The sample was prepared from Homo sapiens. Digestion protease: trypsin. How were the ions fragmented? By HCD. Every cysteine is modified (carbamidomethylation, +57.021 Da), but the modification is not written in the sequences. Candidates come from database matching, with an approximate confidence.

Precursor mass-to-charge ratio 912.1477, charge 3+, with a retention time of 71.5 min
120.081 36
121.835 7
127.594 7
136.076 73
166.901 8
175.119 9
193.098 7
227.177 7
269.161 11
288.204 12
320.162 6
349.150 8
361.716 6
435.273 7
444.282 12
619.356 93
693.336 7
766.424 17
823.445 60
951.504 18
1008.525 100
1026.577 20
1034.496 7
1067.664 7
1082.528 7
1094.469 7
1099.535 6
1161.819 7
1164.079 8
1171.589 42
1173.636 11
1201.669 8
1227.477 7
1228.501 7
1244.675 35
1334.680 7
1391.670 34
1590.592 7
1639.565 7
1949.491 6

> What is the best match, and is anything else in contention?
{"[+43.0058]-ILRPKPDYFAVGYYGQGFPSFLR": "95%", "ILRPK[+43.0058]PDYFAVGYYGQGFPSFLR": "5%"}

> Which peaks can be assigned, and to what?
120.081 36 immonium F
121.835 7 ?
127.594 7 ?
136.076 73 immonium Y
166.901 8 ?
175.119 9 y1
193.098 7 ?
227.177 7 ?
269.161 11 ?
288.204 12 y2
320.162 6 VGY internal
349.150 8 YGQ internal
361.716 6 ?
435.273 7 y3
444.282 12 ?
619.356 93 y5
693.336 7 ?
766.424 17 y6
823.445 60 y7
951.504 18 y8
1008.525 100 y9
1026.577 20 b8
1034.496 7 ?
1067.664 7 ?
1082.528 7 ?
1094.469 7 ?
1099.535 6 ?
1161.819 7 ?
1164.079 8 ?
1171.589 42 y10
1173.636 11 b9
1201.669 8 ?
1227.477 7 ?
1228.501 7 ?
1244.675 35 b10
1334.680 7 ?
1391.670 34 y12
1590.592 7 ?
1639.565 7 ?
1949.491 6 ?

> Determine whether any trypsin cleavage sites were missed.
Zero missed sites.

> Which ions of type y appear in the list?
y1, y2, y3, y5, y6, y7, y8, y9, y10 and y12.